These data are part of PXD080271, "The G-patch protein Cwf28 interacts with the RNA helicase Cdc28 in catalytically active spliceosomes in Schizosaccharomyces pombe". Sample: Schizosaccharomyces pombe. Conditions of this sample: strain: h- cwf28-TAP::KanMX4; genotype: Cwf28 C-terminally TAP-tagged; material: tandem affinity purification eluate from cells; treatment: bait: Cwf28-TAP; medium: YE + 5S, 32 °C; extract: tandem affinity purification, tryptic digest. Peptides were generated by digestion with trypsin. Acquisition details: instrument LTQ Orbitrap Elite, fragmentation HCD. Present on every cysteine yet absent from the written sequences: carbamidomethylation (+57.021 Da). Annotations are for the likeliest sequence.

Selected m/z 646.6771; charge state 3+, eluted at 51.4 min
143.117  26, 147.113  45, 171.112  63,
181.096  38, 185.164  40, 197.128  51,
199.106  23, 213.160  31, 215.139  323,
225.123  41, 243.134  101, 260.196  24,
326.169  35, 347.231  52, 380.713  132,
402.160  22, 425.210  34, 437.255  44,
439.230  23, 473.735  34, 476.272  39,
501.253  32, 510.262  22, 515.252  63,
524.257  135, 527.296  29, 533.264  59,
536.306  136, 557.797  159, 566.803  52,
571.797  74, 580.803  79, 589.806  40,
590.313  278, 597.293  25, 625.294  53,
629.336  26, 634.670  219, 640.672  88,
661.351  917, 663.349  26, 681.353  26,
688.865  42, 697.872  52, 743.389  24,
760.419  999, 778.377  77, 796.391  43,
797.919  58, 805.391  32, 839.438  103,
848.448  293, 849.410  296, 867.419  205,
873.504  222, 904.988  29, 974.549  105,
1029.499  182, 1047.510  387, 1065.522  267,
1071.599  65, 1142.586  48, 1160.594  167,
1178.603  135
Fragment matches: y1 147.11 | y2 260.20 | y3 347.23 | y4 476.27 | y5 590.31 | y6 661.35 | y7 760.42 | y7++ 380.71 | y8 873.50 | y8++ 437.26 | y9 974.55 | y10 1071.60 | y10++ 536.31 | y12++ 629.34 | y13++ 697.87 | y15++ 797.92 | y16++ 848.45 | y17++ 904.99 | b2 243.13 | b6 681.35 | b7 796.39 | b8 867.42 | b10 1065.52 | b10++ 533.26 | b11 1178.60 | b11++ 589.81 | y7-NH3 743.39 | y10-H2O++ 527.30 | y13-H2O++ 688.87 | y16-H2O++ 839.44 | b2-H2O 225.12 | b3-H2O 326.17 | b6-H2O 663.35 | b7-H2O 778.38 | b8-H2O 849.41 | b8-H2O++ 425.21 | b9-H2O++ 473.74 | b10-H2O 1047.51 | b10-H2O++ 524.26 | b11-H2O 1160.59 | b11-H2O++ 580.80 | a2 215.14 | precursor-H2O+++ 640.67 | int(VA-CO) 143.12 | int(VA) 171.11 | int(PT-H2O) 181.10 | int(IV-CO) 185.16 | int(PT) 199.11 | int(IV) 213.16 | int(ANES) 402.16 | int(TSLH) 439.23
Top candidate: ELTSLHDAPTIVANESLK
Reliability: very high, 99%
Monoisotopic mass: 1937.0106 Da
Matched intensity: 87%
Bond coverage: 16 of 17
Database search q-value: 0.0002
Protein: Pre-mRNA-splicing factor cwf26 (cwf26, O94417)
Position in protein: 55-72
Species: Schizosaccharomyces pombe
Precursor neutral mass: 1937.009 Da